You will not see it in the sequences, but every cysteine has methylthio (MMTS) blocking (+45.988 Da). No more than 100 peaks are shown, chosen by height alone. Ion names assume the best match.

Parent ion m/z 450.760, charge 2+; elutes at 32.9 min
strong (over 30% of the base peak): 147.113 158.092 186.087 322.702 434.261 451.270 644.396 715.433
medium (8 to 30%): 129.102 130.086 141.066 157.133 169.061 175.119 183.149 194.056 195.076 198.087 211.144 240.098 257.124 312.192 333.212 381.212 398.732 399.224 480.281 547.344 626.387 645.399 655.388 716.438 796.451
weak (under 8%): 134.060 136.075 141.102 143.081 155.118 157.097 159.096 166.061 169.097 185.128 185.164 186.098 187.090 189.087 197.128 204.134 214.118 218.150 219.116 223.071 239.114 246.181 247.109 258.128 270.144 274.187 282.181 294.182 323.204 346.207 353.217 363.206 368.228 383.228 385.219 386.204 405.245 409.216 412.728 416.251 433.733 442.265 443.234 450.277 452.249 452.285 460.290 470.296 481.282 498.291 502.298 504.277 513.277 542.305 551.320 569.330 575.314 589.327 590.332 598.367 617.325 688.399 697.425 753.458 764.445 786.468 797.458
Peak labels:
| m/z | ion |
|---|---|
| 147.113 | y1 |
| 246.181 | y2 |
| 333.212 | y3 |
| 434.261 | y4 |
| 547.344 | y5 |
| 644.396 | y6 |
| 322.702 | y6^2 |
| 715.433 | y7 |
| 786.468 | y8 |
| 186.087 | b2 |
| 257.124 | b3 |
| 129.102 | y1-H2O |
| 130.086 | y1-NH3 |
| 416.251 | y4-H2O |
| 626.387 | y6-H2O |
| 697.425 | y7-H2O |
| 169.061 | b2-NH3 |
| 239.114 | b3-H2O |
| 240.098 | b3-NH3 |
| 158.092 | a2 |
| 141.102 | int(AP-CO) |
| 143.081 | int(AA) |
| 169.097 | int(AP) |
| 183.149 | int(PL-CO) |
| 189.087 | int(TS) |
| 211.144 | int(PL) |
| 282.181 | int(APL) |
| 294.182 | int(PLT-H2O) |
| 312.192 | int(PLT) |
| 353.217 | int(AAPL) |
| 383.228 | int(APLT) |
| 399.224 | int(PLTS) |
| 498.291 | int(PLTSV) |
| 159.096 | a2 M+1 |
| 187.090 | b2 M+1 |
| 258.128 | b3 M+1 |
| 323.204 | y6^2 M+1 |
| 645.399 | y6 M+1 |
| 716.438 | y7 M+1 |
Leading candidate: NAAPLTSVK, probability 0.99
Elemental formula: C39H69N11O13 | Theoretical neutral mass: 899.5076 Da | Matched intensity: 63% | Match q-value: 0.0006 | Protein: Clathrin adaptor alpha/beta/gamma-adaptin appendage Ig-like subdomain domain-containing protein (AXG93_4102s1020, A0A176VW45) | Residues: 901-909 | Species: Marchantia polymorpha | Residues the ladder does not order: none

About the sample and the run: This one is from Marchantia polymorpha. Digest: trypsin. Spectra from Orbitrap Exploris 480, fragmentation method HCD.